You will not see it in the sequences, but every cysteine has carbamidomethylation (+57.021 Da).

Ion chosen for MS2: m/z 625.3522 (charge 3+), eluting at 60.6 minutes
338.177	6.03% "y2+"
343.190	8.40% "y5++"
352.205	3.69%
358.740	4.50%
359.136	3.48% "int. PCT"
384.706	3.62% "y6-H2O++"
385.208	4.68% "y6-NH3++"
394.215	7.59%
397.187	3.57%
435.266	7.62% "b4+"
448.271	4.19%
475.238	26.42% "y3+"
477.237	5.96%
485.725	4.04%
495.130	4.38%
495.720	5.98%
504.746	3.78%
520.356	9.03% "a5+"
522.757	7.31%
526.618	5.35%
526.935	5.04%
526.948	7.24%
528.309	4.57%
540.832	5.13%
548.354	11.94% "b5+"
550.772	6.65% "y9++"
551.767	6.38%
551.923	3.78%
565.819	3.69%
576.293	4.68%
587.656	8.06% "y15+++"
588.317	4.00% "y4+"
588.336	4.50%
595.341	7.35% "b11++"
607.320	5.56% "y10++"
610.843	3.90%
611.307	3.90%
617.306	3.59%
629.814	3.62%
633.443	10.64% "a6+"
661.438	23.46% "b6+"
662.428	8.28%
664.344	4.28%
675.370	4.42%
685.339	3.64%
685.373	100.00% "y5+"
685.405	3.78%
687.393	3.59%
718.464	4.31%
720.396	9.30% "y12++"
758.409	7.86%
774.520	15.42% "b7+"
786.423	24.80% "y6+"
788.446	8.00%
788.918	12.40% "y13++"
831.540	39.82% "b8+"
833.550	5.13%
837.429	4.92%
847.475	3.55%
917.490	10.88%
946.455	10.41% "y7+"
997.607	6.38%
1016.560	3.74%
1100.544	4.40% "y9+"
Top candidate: LALHLLLGPCTPIHYR
Certainty: very high
Close rivals: none found
Elemental formula: C87H140N24O20S; Calculated mass: 1873.0396 Da; Share of listed intensity explained: 64%; Backbone bonds with an ion: 13 of 15; Source protein: Flavin-containing monooxygenase 5 (FMO5, P49326); Species: Homo sapiens; Observed mass: 1873.035 Da

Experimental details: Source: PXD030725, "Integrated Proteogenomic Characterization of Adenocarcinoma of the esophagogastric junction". This one is from Homo sapiens. The protease used was trypsin. Which instrument? autoflex.